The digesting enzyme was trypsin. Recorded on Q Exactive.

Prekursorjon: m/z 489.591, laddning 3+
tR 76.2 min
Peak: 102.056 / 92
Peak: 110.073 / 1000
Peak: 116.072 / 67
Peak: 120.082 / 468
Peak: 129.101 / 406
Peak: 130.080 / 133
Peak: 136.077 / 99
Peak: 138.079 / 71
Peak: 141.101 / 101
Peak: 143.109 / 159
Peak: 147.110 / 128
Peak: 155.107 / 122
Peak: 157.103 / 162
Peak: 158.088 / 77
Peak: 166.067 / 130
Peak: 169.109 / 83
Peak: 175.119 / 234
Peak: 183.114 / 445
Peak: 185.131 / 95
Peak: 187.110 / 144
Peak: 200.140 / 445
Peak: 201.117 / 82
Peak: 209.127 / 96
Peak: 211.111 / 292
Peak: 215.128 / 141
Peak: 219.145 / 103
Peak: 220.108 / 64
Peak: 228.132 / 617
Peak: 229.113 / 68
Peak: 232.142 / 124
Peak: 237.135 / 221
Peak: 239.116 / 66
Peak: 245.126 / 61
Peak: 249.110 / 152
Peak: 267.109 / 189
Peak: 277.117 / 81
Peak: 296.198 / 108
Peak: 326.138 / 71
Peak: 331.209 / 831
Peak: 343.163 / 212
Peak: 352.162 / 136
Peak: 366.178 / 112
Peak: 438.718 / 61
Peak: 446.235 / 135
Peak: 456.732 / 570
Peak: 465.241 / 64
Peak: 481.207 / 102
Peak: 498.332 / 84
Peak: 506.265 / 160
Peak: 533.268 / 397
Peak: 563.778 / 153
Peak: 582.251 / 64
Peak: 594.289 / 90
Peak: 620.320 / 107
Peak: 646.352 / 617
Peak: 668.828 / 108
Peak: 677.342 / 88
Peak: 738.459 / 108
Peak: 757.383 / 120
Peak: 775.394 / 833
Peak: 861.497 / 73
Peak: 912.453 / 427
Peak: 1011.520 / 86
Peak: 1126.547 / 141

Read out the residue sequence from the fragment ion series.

In neutral form, the 3+ precursor at m/z 489.591 has a mass of 1465.751 Da.

y ladder, read from the C-terminal end, beginning with water plus a proton (19.018):
y1 175.119: +156.101 = R
y2 232.142: +57.023 = G
y3 331.209: +99.067 = V
y4 446.235: +115.026 = D
y5 533.268: +87.033 = S
y6 646.352: +113.084 = L/I
y7 775.394: +129.042 = E
y8 912.453: +137.059 = H
y9 1011.520: +99.067 = V
y10 1126.547: +115.027 = D
Beyond the last y ion, up to the whole peptide (MH+): 340.21 = an open gap

The steps fix {340.21}DVHELSDVGR, where a mass stands for residues that they leave open. Any L could be I.

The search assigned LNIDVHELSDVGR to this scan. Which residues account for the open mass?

Gap 340.21 -> LNI (340.211)
Calculated mass 1465.753 Da; observed 1465.751 Da.

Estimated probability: 99%
Labelled peaks:
110.073 imm H
775.394 y7
331.209 y3
646.352 y6
228.132 b2
456.732 y8++
200.140 a2
912.453 y8
533.268 y5
211.111 b2-NH3
175.119 y1
237.135 internal VH
343.163 internal NID
267.109 internal HE
506.265 y9++
563.778 y10++
1126.547 y10
352.162 internal DVH
446.235 y4
232.142 y2
757.383 y7-H2O
366.178 internal VHE
668.828 y12-NH3++
620.320 y11++
481.207 internal DVHE
102.056 imm E
677.342 y12++
1011.520 y9
239.116 internal HE-CO